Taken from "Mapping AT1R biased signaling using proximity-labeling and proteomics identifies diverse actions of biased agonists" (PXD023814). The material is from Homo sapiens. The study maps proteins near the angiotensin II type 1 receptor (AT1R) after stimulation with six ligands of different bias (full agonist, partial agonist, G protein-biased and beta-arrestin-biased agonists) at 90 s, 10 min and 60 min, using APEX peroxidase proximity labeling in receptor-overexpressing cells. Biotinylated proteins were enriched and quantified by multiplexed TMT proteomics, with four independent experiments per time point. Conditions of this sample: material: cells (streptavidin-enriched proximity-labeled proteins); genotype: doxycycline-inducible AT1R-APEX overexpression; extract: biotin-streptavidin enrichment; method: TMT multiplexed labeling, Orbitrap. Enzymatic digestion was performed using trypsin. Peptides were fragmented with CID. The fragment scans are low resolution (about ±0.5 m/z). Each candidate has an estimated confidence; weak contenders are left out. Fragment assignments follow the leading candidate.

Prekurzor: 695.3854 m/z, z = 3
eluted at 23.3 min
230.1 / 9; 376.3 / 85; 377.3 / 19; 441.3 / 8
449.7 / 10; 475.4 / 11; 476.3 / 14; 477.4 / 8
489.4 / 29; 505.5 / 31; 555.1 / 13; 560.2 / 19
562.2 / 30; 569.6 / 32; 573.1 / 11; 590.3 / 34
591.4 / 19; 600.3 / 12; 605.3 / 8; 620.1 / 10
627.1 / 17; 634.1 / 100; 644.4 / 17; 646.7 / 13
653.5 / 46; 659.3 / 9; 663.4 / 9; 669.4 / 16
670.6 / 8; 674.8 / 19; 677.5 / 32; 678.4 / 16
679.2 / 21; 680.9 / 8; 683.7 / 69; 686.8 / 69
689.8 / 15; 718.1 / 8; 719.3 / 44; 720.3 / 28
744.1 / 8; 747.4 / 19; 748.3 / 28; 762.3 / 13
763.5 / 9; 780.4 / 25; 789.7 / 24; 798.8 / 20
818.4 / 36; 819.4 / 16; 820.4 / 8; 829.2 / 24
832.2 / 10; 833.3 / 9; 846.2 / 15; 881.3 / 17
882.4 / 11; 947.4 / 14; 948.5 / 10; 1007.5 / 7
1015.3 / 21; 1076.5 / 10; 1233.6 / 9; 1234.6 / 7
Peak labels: 376.3 -> y1 +K[TMT6plex], 489.4 -> y2 +L, 590.3 -> y3 +T, 719.3 -> y4 +E, 818.4 -> y5 +V, 947.4 -> y6 +E, 600.3 -> b3 +[TMT6plex]-QIE, 881.3 -> b6 +SGH, 441.3 -> b6 2+, 505.5 -> b7 2+ +Q, 569.6 -> b8 2+ +Q, 634.1 -> b9 2+ +E, 683.7 -> b10 2+ +V, 748.3 -> b11 2+ +E, 560.2 -> b8-H2O 2+, 659.3 -> a4, 377.3 -> y1 M+1, 819.4 -> y5 M+1, 882.4 -> b6 M+1, 948.5 -> y6 M+1
Match: [TMT6plex]-QIESGHQQEVETLK[TMT6plex] 0.99
Monoisotopic mass: 2083.1315 Da | Error: +1.4 ppm | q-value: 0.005 | Taxon: Homo sapiens | Neutral mass: 2083.134 Da | Residues whose order the peaks leave open: Q1-E3, S4-H6